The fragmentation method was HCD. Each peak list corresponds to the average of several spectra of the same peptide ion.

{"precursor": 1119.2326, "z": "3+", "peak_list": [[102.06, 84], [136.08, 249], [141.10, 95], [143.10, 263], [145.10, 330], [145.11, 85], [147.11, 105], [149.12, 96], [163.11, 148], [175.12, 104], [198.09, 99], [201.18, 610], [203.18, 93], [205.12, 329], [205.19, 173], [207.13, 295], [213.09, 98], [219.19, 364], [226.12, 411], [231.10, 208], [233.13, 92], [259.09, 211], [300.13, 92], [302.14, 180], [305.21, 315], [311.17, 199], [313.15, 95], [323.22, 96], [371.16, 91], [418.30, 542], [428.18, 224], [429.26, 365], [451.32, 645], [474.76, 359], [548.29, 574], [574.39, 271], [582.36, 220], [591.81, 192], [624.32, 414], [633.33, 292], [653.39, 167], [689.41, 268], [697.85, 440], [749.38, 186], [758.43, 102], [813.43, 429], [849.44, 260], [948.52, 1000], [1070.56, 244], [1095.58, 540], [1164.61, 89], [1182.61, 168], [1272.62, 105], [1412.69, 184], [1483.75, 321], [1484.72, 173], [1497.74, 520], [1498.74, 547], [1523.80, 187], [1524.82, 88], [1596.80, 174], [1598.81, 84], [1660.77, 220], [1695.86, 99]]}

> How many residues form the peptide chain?
Length: 25 residues.

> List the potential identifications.
(+304.21)-LGVDC(+57.02)VFSTEALVYPQSDGTVC(+57.02)AMK(+304.21) - firm, 99%

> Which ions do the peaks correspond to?
102.06: E immonium
136.08: Y immonium
213.09: internal-TE-H2O
226.12: internal-PQ
231.10: internal-TE
302.14: internal-TEA
305.21: cleaved tag
313.15: internal-PQS
418.30: b1
428.18: internal-PQSD
451.32: y1
574.39: b3
582.36: y2
653.39: y3
689.41: b4
749.38: y11²⁺
813.43: y4
849.44: b5
948.52: b6
1070.56: y7
1095.58: b7
1164.61: b8-H2O
1182.61: b8
1272.62: y9
1412.69: b10
1483.75: b11
1497.74: y11
1498.74: y11 M+1
1596.80: b12
1660.77: y12
1695.86: b13

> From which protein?
tRNA threonylcarbamoyladenosine dehydratase (tcdA, Q46927), residues 199 to 223.